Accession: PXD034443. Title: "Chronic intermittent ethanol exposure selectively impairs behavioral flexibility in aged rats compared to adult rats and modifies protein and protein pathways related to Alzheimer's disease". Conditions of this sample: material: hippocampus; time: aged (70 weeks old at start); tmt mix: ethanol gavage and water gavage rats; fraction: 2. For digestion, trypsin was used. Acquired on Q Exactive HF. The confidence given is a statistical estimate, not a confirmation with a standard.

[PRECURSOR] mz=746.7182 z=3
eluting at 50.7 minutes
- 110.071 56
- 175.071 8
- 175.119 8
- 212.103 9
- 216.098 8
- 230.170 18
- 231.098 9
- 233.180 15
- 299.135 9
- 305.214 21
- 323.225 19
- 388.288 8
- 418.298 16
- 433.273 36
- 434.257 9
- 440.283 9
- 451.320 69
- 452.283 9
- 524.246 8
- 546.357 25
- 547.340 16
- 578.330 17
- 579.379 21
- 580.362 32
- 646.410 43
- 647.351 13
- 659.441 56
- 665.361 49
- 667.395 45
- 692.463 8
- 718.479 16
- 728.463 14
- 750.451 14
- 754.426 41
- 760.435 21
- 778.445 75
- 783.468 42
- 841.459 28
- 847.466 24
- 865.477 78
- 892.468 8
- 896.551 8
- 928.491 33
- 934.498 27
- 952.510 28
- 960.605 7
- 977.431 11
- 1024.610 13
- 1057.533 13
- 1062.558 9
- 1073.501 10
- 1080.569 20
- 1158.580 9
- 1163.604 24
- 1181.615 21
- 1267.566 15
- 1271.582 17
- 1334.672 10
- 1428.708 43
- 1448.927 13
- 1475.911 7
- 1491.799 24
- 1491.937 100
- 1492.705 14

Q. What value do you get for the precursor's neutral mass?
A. Evaluating 3 × (m/z − 1.00728) gives 2237.133 Da.

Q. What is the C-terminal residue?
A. Residue: lysine (K).

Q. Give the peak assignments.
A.
- b5, 865.477
- b4, 778.445
- y1, 451.320
- b3, 665.361
- y3, 667.395
- y4, 754.426
- y6, 928.491
- y2, 580.362
- y5, 841.459
- b6, 952.510
- b6-H2O, 934.498
- b8-H2O, 1163.604
- b5-H2O, 847.466
- b8, 1181.615
- b4-H2O, 760.435
- cleaved tag, 305.214
- b7, 1080.569
- b2, 578.330
- b1, 418.298
- a4, 750.451
- b3-H2O, 647.351
- y7, 1057.533
- b7-H2O, 1062.558
- internal-TE, 231.098
- y8, 1158.580
- internal-SQ, 216.098
- internal-SS, 175.071

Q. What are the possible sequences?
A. (+304.21)-LC(+57.02)SLSSQTESSSSEK(+304.21) - 99%

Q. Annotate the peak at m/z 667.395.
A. You are looking at y3 at m/z 667.395, which corresponds to the last 3 residues (SEK), charge 1+.

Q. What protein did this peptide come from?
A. HECT domain E3 ubiquitin protein ligase 4 (Hectd4, A0A8I5ZZM0), residues 1809 to 1823.